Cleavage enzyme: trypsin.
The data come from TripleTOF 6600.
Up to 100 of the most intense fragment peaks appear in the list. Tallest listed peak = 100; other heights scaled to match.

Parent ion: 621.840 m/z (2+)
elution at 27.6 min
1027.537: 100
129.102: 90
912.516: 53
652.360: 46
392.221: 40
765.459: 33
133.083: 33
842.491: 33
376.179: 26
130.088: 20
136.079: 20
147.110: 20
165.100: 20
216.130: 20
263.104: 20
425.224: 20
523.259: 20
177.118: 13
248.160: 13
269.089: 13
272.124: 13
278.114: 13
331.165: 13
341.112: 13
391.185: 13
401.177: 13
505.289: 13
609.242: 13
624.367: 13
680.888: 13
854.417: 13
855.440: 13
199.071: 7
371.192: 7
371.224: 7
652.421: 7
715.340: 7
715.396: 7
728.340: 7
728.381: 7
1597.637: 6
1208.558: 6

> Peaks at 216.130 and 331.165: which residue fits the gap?
The gap amounts to 115.035; the matching residue is aspartate (D) at residue mass 115.027.

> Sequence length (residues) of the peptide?
Number of residues: 11.

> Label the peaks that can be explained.
147.110  y1 +K
248.160  y2 +T
392.221  y4 +SG
505.289  y5 +I
652.360  y6 +F
765.459  y7 +L
912.516  y8 +F
1027.537  y9 +D
216.130  b2 +SK
331.165  b3 +D
129.102  y1-H2O
130.088  y1-NH3

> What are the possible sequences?
#1 SKDFLFISGTK (very strong, 99%)

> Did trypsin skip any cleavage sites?
n = 1; after K2.

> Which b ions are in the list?
b2 and b3.